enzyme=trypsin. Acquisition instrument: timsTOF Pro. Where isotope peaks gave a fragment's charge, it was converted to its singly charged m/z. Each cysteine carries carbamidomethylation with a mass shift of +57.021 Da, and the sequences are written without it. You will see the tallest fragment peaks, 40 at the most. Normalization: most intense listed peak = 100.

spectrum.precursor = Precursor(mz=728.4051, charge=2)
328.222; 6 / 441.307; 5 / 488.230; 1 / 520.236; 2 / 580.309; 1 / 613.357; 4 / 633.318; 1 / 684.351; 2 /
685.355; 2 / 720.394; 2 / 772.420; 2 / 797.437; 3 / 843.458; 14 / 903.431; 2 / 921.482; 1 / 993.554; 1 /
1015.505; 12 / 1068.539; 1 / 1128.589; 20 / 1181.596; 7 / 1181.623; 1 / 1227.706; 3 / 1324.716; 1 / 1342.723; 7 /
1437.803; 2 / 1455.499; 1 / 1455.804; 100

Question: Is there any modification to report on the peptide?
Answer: Yes - hydroxyisobutyrylation on K2.

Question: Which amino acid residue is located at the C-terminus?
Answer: Arginine, i.e. R.

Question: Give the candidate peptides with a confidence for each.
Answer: IK(+86.04)LGDPLLEDTR
Assignment confidence: strong, 90%

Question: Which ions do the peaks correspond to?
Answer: precursor = 1455.80, y(10) = 1128.59, y(7) = 843.46, y(9) = 1015.51, y(11) = 1342.72, b(2) = 328.22, b(3) = 441.31, b(5) = 613.36, y(4) = 520.24, y(11)-H2O = 1324.72, y(5) = 633.32

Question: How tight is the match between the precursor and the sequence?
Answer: m/z (calc) = 728.4063; error = -1.7 ppm.